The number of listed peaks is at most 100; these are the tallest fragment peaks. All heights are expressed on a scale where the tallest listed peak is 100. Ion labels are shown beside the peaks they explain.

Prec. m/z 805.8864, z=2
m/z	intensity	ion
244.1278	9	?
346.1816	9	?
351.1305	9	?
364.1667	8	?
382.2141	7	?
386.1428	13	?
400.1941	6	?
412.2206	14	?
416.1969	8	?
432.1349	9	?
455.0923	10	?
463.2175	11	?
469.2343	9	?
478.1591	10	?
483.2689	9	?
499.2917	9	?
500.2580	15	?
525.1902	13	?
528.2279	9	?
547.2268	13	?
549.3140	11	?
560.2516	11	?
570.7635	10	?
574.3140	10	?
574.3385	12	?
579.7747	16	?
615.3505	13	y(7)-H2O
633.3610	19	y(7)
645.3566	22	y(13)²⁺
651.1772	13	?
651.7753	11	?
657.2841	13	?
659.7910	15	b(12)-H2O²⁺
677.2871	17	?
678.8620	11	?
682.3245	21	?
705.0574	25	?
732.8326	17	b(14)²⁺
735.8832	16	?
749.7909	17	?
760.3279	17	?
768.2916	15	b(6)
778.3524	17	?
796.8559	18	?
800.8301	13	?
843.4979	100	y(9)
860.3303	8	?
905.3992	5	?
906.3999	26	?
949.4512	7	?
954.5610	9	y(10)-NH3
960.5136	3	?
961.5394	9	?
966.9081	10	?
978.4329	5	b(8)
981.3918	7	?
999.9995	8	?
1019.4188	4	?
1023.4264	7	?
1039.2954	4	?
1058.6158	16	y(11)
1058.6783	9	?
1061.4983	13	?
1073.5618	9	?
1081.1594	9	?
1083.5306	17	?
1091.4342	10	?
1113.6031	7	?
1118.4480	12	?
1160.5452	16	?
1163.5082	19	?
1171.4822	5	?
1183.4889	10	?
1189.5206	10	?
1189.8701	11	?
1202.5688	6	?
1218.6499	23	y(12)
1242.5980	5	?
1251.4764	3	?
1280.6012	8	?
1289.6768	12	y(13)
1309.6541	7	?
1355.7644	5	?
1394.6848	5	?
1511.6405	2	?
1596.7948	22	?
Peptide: C[Cysteinyl]VAC[Carbamidomethyl]SKPISGLTGAK
Posterior probability: 40%
Alternative assignments: anything else 60%
Neutral mass: 1609.758 Da

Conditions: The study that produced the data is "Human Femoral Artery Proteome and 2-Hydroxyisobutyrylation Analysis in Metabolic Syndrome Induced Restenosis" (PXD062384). organism=Homo sapiens. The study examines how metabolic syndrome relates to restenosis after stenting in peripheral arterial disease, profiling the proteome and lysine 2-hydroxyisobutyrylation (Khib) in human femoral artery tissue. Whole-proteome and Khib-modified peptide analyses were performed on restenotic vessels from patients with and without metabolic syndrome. The peptides result from digestion with trypsin. The instrument used was timsTOF Pro. The software merged each recognised isotope cluster into one peak at charge 1.